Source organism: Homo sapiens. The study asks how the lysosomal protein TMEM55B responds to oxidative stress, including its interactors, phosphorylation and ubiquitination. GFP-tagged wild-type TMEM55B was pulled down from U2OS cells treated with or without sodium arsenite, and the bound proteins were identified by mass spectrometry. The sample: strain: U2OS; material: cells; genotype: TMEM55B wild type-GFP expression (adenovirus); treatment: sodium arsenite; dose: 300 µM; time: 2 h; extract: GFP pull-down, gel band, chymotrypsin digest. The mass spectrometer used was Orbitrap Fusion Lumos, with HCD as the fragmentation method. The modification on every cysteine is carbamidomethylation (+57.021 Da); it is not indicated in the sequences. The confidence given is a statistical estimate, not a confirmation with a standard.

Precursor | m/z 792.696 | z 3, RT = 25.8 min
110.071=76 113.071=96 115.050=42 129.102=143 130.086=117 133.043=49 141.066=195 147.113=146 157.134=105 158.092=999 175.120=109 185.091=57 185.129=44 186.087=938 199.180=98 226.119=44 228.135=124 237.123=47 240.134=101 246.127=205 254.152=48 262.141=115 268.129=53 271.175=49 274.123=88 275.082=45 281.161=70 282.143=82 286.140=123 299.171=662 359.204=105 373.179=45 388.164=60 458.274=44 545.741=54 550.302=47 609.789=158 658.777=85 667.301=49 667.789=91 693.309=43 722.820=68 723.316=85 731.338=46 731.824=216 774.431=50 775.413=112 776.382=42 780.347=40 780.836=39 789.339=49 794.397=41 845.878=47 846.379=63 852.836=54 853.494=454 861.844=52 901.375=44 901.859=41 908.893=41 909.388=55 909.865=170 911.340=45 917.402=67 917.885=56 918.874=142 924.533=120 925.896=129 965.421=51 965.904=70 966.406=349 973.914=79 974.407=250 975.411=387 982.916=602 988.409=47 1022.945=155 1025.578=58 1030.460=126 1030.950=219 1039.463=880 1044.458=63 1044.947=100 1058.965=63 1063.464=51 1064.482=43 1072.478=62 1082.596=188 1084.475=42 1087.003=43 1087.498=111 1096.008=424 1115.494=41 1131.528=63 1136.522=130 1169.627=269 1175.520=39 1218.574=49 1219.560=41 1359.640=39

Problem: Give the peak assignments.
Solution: {"147.113": "y1", "262.141": "y2", "1218.574": "y9", "609.789": "y9++", "667.301": "y10++", "731.824": "y11++", "789.339": "y12++", "845.878": "y13++", "925.896": "y14++", "982.916": "y15++", "1039.463": "y16++", "693.309": "y16+++", "1096.008": "y17++", "1131.528": "y18++", "186.087": "b2", "299.171": "b3", "1115.494": "b18++", "129.102": "y1-H2O", "130.086": "y1-NH3", "1044.458": "y8-H2O", "722.820": "y11-H2O++", "723.316": "y11-NH3++", "973.914": "y15-H2O++", "974.407": "y15-NH3++", "1030.460": "y16-H2O++", "1030.950": "y16-NH3++", "1087.003": "y17-H2O++", "1087.498": "y17-NH3++", "281.161": "b3-H2O", "282.143": "b3-NH3", "158.092": "a2", "271.175": "a3", "157.134": "internal AI-CO", "185.129": "internal AI", "228.135": "internal IN", "246.127": "internal CL-CO", "274.123": "internal CL", "275.082": "internal NC", "388.164": "internal INC", "133.043": "immonium C(cam)", "846.379": "y13++ iso1"}

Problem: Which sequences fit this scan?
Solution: NAIINCLDEDRQREEEEDK (prob. 99%)